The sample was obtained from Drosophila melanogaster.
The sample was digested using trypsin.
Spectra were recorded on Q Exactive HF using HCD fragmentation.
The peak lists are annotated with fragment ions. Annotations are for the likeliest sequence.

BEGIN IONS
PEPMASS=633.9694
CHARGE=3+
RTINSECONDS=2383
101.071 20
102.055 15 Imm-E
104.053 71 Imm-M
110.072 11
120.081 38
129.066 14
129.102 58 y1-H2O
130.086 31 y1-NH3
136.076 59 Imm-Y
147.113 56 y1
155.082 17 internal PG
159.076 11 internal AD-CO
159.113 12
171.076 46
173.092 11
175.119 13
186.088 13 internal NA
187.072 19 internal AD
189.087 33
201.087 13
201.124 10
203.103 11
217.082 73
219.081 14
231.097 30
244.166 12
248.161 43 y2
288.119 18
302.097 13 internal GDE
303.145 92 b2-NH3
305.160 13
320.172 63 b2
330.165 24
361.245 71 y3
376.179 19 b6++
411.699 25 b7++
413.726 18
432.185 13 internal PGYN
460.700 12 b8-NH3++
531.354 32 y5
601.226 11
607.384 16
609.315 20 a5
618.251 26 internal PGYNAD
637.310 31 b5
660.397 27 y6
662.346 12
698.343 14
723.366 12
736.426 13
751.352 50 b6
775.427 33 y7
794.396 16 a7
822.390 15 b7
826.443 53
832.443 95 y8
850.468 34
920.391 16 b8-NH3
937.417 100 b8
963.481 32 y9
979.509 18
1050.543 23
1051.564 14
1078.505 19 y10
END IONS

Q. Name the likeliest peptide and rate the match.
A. YRPGYNADMGDEGLLTK
Confidence: very high, 99%
Alternatives: none found

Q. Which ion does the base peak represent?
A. The signal at m/z 937.417 is annotated b8: the first 8 residues (YRPGYNAD), charge 1+.